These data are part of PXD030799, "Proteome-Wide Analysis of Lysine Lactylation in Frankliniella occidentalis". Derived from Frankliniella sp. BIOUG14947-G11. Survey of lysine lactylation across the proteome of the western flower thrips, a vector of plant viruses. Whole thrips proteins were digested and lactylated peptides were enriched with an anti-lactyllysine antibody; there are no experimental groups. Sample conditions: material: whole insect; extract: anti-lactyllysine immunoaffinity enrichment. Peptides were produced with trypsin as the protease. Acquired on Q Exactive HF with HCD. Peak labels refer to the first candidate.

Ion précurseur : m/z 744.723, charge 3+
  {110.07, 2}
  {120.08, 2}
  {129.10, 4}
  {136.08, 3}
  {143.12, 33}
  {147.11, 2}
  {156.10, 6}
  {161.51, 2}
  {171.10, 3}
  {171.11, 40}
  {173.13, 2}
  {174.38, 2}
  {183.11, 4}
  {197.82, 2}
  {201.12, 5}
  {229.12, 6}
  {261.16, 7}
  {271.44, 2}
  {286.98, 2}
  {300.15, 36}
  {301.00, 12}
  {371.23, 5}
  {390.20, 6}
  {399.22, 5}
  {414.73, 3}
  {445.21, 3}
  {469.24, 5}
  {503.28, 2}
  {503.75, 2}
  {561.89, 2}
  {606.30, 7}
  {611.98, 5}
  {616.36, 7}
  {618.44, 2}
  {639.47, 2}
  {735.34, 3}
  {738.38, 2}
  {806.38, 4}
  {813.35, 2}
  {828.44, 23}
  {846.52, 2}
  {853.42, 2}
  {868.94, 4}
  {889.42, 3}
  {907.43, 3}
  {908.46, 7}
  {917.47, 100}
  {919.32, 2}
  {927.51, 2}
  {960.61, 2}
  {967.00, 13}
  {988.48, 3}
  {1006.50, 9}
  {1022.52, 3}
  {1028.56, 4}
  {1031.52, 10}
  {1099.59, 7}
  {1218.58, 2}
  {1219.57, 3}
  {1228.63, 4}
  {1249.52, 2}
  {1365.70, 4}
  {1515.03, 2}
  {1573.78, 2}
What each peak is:
mz,ion
110.07,Imm-H
129.10,y(1)-H2O
143.12,a(2)
147.11,y(1)
171.11,b(2)
173.13,internal TV-CO
183.11,internal TV-H2O
201.12,internal TV
229.12,internal VE
261.16,y(3)
300.15,b(3)
371.23,a(4)
390.20,y(4)
399.22,b(4)
414.73,y(8)++
469.24,internal PGNK[Lactyl]
503.28,y(5)
606.30,internal PGNK[Lactyl]H
616.36,y(6)
735.34,internal PGNK[Lactyl]HE
828.44,y(8)
868.94,y(16)++
908.46,y(17)-H2O++
917.47,y(17)++
927.51,y(9)
967.00,y(18)++
1006.50,b(19)-NH3++
1022.52,y(19)-H2O++
1028.56,y(10)
1031.52,y(19)++
1099.59,y(11)
1228.63,y(12)
1365.70,y(13)
Candidates, best first:
- AVEVPGNK[Lactyl]HEATVPDLLEGGK (prob. 90%)
Chemical formula: C97H158N26O34; Bond coverage: 15 of 20; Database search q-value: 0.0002; Source protein: Twitchin isoform X2 (LOC113201767, A0A9C6X3R7); Residues: 4119-4139